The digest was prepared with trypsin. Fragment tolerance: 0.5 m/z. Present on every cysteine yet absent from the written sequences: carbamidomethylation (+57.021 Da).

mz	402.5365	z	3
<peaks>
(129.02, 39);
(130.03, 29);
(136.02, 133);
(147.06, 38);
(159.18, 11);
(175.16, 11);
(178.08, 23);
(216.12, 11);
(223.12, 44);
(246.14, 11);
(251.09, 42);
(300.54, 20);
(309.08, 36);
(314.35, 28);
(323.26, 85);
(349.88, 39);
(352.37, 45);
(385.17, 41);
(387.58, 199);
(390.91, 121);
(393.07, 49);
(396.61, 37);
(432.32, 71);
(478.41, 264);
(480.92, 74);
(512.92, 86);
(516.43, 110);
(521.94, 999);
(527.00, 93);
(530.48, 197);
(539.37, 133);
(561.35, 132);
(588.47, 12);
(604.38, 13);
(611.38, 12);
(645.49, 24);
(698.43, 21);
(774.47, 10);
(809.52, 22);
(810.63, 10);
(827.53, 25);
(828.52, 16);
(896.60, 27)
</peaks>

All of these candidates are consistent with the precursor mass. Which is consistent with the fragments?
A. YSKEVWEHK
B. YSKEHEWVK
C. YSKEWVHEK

B fits best. Matched b and y ions by option: 9 for A, 16 for B and 8 for C.

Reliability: secure, 99%
Peak labels: 129.02 = y1-H2O, 136.02 = immonium Y, 147.06 = y1, 223.12 = a2, 251.09 = b2, 314.35 = b5-H2O++, 323.26 = b5++, 349.88 = y5++, 387.58 = b6++, 396.61 = p-H2O+++, 432.32 = y3, 478.41 = y7++, 480.92 = b7++, 512.92 = y8-H2O++, 521.94 = y8++, 530.48 = b8++, 561.35 = y4, 645.49 = b5, 698.43 = y5, 827.53 = y6, 828.52 = y6 isotope